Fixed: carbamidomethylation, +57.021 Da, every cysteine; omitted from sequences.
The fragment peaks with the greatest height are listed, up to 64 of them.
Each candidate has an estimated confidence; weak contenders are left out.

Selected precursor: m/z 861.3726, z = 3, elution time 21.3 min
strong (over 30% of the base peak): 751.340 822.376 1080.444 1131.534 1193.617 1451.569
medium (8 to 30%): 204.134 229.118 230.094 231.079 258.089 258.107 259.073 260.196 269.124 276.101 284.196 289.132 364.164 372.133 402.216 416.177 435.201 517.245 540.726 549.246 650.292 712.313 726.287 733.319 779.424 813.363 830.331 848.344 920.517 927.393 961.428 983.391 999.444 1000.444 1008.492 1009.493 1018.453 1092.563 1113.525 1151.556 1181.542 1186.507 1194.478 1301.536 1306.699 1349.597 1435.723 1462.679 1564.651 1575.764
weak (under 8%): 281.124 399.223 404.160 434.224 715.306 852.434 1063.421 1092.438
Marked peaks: no assignments
Proposed sequence: none found

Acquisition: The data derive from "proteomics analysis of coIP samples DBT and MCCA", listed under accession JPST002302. The sample was sourced from Mus musculus. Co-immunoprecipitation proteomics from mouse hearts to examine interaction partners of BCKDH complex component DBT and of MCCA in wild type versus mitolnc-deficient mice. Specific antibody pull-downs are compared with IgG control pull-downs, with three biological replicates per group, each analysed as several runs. Sample conditions: treatment: anti-MCCA antibody pull-down. The digestion used trypsin. Instrument: Q Exactive; fragmentation: HCD.